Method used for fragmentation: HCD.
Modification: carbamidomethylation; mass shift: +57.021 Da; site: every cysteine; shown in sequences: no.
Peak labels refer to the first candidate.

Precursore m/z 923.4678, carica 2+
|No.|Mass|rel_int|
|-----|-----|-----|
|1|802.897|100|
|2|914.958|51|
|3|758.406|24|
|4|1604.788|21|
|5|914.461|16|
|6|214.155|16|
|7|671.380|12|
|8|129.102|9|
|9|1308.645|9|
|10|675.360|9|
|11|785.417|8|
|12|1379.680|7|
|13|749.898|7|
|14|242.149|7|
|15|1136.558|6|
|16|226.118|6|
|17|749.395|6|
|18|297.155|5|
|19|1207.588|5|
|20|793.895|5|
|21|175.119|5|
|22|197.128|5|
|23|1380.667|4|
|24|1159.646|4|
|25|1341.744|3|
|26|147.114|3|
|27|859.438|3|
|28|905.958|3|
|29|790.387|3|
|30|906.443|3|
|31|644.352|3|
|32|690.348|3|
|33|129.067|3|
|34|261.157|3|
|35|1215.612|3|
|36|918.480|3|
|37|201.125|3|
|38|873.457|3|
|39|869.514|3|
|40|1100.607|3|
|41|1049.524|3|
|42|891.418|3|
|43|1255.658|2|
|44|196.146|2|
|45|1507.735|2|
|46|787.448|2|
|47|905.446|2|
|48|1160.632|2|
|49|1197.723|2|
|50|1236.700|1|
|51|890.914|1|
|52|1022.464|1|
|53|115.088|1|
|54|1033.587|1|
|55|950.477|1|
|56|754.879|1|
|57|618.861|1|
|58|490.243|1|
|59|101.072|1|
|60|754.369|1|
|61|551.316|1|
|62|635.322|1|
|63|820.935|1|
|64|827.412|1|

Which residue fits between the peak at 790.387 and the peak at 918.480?
Gap: 128.093 | Match: lysine (K) | Residue mass: 128.095

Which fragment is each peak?
101.07,a1
175.12,y1
214.16,a2
226.12,internal PQ
242.15,b2
297.16,internal PQA
490.24,y3
675.36,y5
690.35,y12²⁺
754.37,y13²⁺
790.39,y6
793.90,y14-H2O²⁺
802.90,y14²⁺
827.41,b15-H2O²⁺
859.44,y15²⁺
914.46,p-H2O²⁺
914.96,p-NH3²⁺
918.48,y7
1049.52,y8
1136.56,y9
1207.59,y10
1308.65,y11
1379.68,y12
1507.74,y13
1604.79,y14

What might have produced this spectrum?
QIPQATASMKDGKWER
Est. probability: 0.99

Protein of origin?
D-3-phosphoglycerate dehydrogenase (PHGDH, O43175), residues 120 to 135.

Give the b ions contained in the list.
b2.